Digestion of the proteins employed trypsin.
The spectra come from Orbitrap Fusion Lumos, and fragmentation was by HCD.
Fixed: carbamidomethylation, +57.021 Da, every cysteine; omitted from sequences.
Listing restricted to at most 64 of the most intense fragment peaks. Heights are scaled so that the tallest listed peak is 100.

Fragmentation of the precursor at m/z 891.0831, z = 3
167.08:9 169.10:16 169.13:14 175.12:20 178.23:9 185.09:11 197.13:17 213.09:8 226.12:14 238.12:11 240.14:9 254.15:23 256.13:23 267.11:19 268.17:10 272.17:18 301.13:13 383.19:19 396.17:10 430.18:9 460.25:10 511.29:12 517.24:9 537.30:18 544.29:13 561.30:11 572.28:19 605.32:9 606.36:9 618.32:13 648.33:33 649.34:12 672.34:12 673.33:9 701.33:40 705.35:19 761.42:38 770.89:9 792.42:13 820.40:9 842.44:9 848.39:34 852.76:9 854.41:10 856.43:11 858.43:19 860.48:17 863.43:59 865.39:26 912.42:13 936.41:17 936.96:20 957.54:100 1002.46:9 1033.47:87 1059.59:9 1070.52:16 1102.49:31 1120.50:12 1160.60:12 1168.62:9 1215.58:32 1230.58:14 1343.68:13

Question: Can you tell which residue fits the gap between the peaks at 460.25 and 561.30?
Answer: Here the gap is 101.05, a match for threonine (T) with its residue mass of 101.05.

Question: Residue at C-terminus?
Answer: R (arginine).

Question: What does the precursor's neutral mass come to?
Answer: 2670.227 Da, calculated as (m/z − 1.00728) × 3.

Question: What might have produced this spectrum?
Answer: ASLYHEFPGLDKLS[+79.9663]PACSGTSTPR [99%]

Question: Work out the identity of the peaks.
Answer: 169.10: internal PA; 175.12: y1; 254.15: b3-H2O; 267.11: internal HE; 268.17: internal PGL; 272.17: y2; 301.13: internal YH; 383.19: internal PGLD; 460.25: y4; 517.24: y10++; 561.30: y5; 572.28: b5; 618.32: y6; 672.34: y13-H3PO4++; 673.33: a6; 701.33: b6; 705.35: y7; 770.89: b14-H3PO4++; 820.40: a7; 848.39: b7; 858.43: precursor-H3PO4+++; 863.43: y17-H3PO4++; 865.39: y8; 912.42: y17++; 936.41: y9; 936.96: y18-H3PO4++; 1002.46: b9; 1033.47: y10; 1102.49: y11-H3PO4; 1215.58: y12-H3PO4; 1230.58: b11; 1343.68: y13-H3PO4

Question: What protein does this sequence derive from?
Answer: Dedicator of cytokinesis protein 3 (Dock3, Q8CIQ7), residues 1621 to 1644.

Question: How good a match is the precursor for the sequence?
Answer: A theoretical m/z of 891.0789 puts the error at +4.7 ppm.

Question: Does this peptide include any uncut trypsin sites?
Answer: Cleavage did not occur after K12; the total is 1.